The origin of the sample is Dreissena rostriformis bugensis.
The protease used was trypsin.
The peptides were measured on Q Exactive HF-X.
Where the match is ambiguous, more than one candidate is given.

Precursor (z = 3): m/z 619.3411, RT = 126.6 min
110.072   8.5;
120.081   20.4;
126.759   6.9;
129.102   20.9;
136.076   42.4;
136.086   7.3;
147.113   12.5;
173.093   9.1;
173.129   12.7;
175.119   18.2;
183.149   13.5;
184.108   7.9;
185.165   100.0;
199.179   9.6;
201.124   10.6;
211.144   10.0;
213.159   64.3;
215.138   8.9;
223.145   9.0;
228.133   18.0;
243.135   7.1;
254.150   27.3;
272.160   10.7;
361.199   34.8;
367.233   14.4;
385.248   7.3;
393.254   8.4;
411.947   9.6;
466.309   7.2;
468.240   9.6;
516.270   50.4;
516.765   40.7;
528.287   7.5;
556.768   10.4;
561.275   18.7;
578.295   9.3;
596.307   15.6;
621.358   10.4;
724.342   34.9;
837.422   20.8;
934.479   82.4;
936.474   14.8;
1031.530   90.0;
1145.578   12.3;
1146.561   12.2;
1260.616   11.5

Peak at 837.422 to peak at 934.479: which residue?
The distance between the peaks is 97.057, which fits the residue mass of proline (P), 97.053.

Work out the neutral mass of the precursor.
1855.001 Da, where the mass equals 3 times (m/z − 1.00728).

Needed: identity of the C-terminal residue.
Arginine, R.

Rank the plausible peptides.
IVATVLNNPPLYAEWR
Reliability: confident

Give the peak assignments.
y1	175.119
y2	361.199
y4	561.275
y5	724.342
y6	837.422
y7	934.479
y8	1031.530
y8++	516.270
y9	1145.578
b2	213.159
b4	385.248
b4-H2O	367.233
b5-H2O	466.309
a2	185.165
int(AT)	173.093
int(TV-CO)	173.129
int(PL-CO)	183.149
int(TV)	201.124
int(PL)	211.144
int(LN)	228.133
int(VAT-H2O)	254.150
int(VAT)	272.160
Imm-Y	136.076

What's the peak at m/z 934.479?
Peak at m/z 934.479, assigned y7: the last 7 residues (PLYAEWR), charge 1+.

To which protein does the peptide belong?
Aspartate aminotransferase (DPMN_164092, A0A9D4ESB0, Dreissena polymorpha), residues 298 to 313 (other genes whose proteins hold it: 1).

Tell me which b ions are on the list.
b2 and b4.